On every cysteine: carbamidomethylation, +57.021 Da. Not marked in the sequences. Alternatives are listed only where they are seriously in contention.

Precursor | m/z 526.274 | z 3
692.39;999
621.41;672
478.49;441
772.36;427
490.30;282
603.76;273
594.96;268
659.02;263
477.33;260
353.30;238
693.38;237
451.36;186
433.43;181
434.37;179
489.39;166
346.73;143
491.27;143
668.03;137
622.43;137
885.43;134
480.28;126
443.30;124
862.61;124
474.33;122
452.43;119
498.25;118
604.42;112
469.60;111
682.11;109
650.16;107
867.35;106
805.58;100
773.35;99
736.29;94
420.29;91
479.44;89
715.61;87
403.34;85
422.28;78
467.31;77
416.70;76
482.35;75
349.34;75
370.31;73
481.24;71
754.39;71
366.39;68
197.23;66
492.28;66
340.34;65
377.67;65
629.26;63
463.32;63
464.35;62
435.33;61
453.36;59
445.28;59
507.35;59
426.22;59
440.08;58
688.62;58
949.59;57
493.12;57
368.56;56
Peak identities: 474.33 [y4] | 621.41 [y5] | 692.39 [y6] | 346.73 [y6^2+] | 805.58 [y7] | 403.34 [y7^2+] | 862.61 [y8] | 949.59 [y9] | 603.76 [y11^2+] | 668.03 [y12^2+] | 772.36 [b7] | 885.43 [b8] | 443.30 [b8^2+] | 478.49 [b9^2+] | 594.96 [y11-H2O^2+] | 353.30 [b3-H2O] | 754.39 [b7-H2O] | 377.67 [b7-H2O^2+] | 622.43 [y5 isotope] | 693.38 [y6 isotope] | 773.35 [b7 isotope]
Rank 1: EIQCPSGLAFDVIK (0.99)
Formula: C70H113N17O22S | Share of listed intensity explained: 53% | Bond coverage: 8 of 13 | Organism: Drosophila melanogaster | Precursor neutral mass: 1575.800 Da

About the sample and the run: The sample material stems from Drosophila melanogaster. Sample details: material: whole larvae; genotype: act-Gal4, Gal80ts > UAS-Ihog-RFP; treatment: RFP-Trap pull-down of Ihog-RFP; time: 18 h transgene expression; extract: RFP-Trap immunoprecipitate. Enzyme used for proteolysis: trypsin. These are CID spectra acquired on LTQ Orbitrap Velos. Fragment masses are of low resolution, good to about 0.5 m/z.